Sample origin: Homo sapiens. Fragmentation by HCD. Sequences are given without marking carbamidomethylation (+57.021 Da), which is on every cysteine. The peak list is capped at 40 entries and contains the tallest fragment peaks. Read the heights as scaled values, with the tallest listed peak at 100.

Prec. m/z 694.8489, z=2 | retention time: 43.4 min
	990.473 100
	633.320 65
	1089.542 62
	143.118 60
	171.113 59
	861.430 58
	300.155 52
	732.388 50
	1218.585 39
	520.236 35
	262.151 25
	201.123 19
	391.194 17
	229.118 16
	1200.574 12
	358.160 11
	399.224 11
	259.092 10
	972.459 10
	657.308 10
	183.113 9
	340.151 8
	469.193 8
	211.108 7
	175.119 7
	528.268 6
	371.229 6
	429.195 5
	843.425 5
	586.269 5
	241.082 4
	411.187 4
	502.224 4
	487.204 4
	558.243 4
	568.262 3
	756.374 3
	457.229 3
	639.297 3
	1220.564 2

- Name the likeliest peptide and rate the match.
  {"AVEVEEVIEESR": 0.99}

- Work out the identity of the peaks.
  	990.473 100 y8
	633.320 65 y5
	1089.542 62 y9
	143.118 60 a2
	171.113 59 b2
	861.430 58 y7
	300.155 52 b3
	732.388 50 y6
	1218.585 39 y10
	520.236 35 y4
	262.151 25 y2
	201.123 19 internal-VE-CO
	391.194 17 y3
	229.118 16 internal-VE
	1200.574 12 y10-H2O
	358.160 11 internal-EVE
	399.224 11 b4
	259.092 10 internal-EE
	972.459 10 y8-H2O
	657.308 10 b6
	183.113 9 none
	340.151 8 internal-EVE-H2O
	469.193 8 none
	211.108 7 internal-VE-H2O
	175.119 7 y1
	528.268 6 b5
	371.229 6 a4
	429.195 5 none
	843.425 5 y7-H2O
	586.269 5 none
	241.082 4 internal-EE-H2O
	411.187 4 none
	502.224 4 y4-H2O
	487.204 4 internal-EVEE
	558.243 4 none
	568.262 3 none
	756.374 3 b7
	457.229 3 internal-VEVE
	639.297 3 b6-H2O
	1220.564 2 none

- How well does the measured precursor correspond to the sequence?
  A theoretical m/z of 694.8488 puts the error at +0.1 ppm.

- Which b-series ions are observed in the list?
  b2, b3, b4, b5, b6 and b7.

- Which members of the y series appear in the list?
  y1, y2, y3, y4, y5, y6, y7, y8, y9 and y10.

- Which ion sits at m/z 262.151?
  m/z 262.151 is due to y2, that is, the last 2 residues (SR), charge 1+.